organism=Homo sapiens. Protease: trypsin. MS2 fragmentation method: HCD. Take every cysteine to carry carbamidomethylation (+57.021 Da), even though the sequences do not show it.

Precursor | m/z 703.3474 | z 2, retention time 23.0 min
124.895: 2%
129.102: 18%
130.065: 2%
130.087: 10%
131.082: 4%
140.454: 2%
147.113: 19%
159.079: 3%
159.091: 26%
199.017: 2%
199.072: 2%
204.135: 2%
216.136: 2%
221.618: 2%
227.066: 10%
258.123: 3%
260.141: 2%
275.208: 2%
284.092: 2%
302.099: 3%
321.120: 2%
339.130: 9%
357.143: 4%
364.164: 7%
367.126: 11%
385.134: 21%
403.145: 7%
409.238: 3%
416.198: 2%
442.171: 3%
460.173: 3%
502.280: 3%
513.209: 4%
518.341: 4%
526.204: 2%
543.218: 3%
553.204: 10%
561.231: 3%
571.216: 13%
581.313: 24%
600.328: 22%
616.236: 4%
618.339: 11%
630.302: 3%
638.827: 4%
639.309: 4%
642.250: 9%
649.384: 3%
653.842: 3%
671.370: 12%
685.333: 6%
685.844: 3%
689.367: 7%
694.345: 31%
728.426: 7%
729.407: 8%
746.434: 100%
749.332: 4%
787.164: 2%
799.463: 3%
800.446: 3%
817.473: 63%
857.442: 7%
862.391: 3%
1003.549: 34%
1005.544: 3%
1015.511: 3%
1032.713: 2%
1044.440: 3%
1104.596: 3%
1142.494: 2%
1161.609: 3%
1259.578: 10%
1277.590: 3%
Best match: EDGTWAPMRSKK (secure)
PTMs: none
Molecular formula: C60H96N18O19S
Monoisotopic mass: 1404.6820 Da
Precursor error: -1.2 ppm
Cleavages seen: 10 of 11
Protein's organism: Homo sapiens
Observed mass: 1404.680 Da
Residues the ladder does not order: R9-S10
Peak labels:
129.102,y1-H2O
130.087,y1-NH3
147.113,y1
159.091,imm W
216.136,SK internal
227.066,b2-H2O
258.123,WA internal
275.208,y2
284.092,b3-H2O
302.099,b3
385.134,b4-H2O
403.145,b4
409.238,y7++
502.280,y8++
518.341,y4
571.216,b5-H2O
581.313,y10++
600.328,PMRSK internal
630.302,b11++
638.827,y11++
642.250,b6-H2O
649.384,y5
694.345,precursor-H2O++
728.426,y6-H2O
729.407,y6-NH3
746.434,y6
799.463,y7-H2O
800.446,y7-NH3
817.473,y7
1003.549,y8
1104.596,y9
1161.609,y10
1259.578,b11